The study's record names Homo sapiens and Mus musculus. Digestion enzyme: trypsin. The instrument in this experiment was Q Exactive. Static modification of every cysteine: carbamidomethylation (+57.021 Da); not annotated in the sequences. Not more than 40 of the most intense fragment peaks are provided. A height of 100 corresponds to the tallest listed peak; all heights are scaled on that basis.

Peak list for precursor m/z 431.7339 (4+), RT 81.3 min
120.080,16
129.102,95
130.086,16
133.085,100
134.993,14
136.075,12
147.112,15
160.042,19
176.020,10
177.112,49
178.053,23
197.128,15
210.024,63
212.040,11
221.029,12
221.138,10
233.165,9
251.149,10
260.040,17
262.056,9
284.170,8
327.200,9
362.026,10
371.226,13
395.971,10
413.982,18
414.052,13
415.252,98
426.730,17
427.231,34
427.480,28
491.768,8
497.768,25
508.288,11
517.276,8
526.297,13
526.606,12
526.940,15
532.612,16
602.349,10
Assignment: (pyro)-QLKDRLDSMKELHK (0.90)
Modified residues: cyclisation to pyroglutamate on the N-terminus
Precursor mass error: -1.3 ppm
Backbone bonds with an ion: 5 of 13
Measured neutral mass: 1722.906 Da
Fragment assignments: 129.10: y1-H2O, 130.09: y1-NH3, 147.11: y1, 177.11: b3++, 197.13: a2, 284.17: y2, 371.23: KEL internal, 426.73: b7++, 427.23: precursor-H2O++++, 427.48: precursor-NH3++++, 508.29: y4-H2O, 526.30: y4, 526.61: b13+++, 526.94: b13+++ 13C